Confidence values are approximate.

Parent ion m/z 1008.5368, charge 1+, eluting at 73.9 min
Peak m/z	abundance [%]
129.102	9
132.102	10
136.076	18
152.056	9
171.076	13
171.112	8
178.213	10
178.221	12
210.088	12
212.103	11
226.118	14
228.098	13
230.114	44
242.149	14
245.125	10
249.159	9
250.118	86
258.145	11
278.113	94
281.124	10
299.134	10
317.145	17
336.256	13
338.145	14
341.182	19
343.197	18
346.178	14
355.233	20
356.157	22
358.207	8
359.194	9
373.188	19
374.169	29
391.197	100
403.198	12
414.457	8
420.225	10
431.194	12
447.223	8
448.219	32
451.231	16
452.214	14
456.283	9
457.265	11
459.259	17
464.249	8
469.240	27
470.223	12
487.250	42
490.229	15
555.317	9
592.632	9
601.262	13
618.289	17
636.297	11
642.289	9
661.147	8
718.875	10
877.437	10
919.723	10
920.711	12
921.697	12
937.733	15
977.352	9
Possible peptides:
  NYLGSTQLL (98%)
Modified residues: none
Monoisotopic mass: 1007.5288 Da
Intensity explained: 47%
Cleavages seen: 5 of 8
Order taken from the database: N1-Y2, S5-T6, Q7-L8
Labelled peaks:
391.197 b3
278.113 b2
250.118 a2
448.219 b4
374.169 internal GSTQ
355.233 y3-H2O
136.076 immonium Y
343.197 internal TQL
317.145 internal STQ
618.289 b6-H2O
431.194 b4-NH3
636.297 b6
258.145 internal LGS
457.265 y4-NH3
877.437 b8
420.225 a4
132.102 y1
299.134 internal STQ-H2O
359.194 internal LGST
456.283 y4-H2O

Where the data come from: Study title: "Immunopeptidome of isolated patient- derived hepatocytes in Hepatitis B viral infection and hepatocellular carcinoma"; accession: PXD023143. This one is from Homo sapiens. Experimental condition: extract: HLA-I bound peptides (immunoprecipitation). Enzyme field: none; sample not digested. Mass spectrometer: Orbitrap Fusion Lumos. Fragmentation method: HCD.